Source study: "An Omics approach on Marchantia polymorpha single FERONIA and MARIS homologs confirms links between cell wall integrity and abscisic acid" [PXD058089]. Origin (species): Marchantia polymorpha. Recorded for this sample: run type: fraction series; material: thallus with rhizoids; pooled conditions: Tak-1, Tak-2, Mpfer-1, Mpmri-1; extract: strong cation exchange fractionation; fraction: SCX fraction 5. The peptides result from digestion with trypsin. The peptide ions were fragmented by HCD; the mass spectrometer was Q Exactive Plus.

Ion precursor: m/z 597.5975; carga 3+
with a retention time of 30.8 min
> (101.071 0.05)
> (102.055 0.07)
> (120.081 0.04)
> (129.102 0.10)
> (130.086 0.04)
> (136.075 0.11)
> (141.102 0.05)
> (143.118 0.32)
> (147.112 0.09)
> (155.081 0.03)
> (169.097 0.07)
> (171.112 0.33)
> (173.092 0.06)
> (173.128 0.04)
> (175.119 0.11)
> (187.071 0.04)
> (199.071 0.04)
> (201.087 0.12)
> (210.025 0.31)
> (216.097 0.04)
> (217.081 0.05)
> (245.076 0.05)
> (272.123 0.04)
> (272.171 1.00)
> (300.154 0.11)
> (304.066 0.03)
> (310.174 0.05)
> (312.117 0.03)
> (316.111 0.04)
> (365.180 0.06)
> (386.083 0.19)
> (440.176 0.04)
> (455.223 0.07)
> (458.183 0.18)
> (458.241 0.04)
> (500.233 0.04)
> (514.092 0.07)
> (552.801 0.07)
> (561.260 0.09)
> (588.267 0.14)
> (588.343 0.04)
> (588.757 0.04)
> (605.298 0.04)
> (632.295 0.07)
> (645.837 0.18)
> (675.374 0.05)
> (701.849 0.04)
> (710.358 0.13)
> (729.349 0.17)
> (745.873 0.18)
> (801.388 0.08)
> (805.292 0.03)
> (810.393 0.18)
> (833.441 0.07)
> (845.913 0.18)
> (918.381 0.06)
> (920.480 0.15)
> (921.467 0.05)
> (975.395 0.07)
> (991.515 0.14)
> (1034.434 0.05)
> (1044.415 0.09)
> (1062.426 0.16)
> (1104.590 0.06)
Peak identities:
  175.119 y1 +R
  272.171 y2 +P
  561.260 y5 +SSD
  632.295 y6 +A
  729.349 y7 +P
  365.180 y7^2
  245.076 b2 +DE
  805.292 b7
  918.381 b8 +L
  975.395 b9 +G
  1062.426 b10 +S
  1044.415 b10-H2O
  217.081 a2
  1034.434 a10
  458.183 int. PASSD
  102.055 Imm-E
Peptide candidates:
* DEDDRSSLGSPASSDPR - 0.99
PTMs: none
Error: -0.4 ppm
Explained intensity: 35%
Backbone bonds with an ion: 9 of 16
Protein: Arf-GAP domain-containing protein (Mp_5g14170, A0AAF6BI78)
Position in protein: 309-325
Measured neutral mass: 1789.771 Da